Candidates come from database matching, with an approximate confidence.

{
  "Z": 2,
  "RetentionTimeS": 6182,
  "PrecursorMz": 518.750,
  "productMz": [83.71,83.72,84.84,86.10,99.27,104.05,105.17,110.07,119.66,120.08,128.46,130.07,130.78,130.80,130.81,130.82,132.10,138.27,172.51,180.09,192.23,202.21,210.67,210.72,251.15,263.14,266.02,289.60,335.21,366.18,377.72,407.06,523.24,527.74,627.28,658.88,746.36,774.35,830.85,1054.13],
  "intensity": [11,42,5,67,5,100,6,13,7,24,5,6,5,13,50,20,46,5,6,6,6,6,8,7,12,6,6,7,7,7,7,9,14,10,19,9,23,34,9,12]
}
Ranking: {"IHDGFGFML": "99%"}
Elemental formula: C49H69N11O12S
Explained intensity: 53%
Bonds covered: 5 of 8
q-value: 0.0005
From protein: Delta(14)-sterol reductase LBR (LBR, Q14739)
Species: Homo sapiens
Order taken from the database: I1-H2, G4-G6
Assignments: {"immonium M": 104.05, "immonium L/I": 86.10, "y1": 132.10, "b7": 774.35, "immonium F": 120.08, "a7": 746.36, "b6": 627.28, "immonium H": 110.07, "b2": 251.15, "b3": 366.18, "y2": 263.14}

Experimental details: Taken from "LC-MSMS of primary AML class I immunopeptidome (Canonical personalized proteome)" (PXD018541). The specimen is from Homo sapiens. No protease was added before measurement. Spectra were acquired on Q Exactive HF.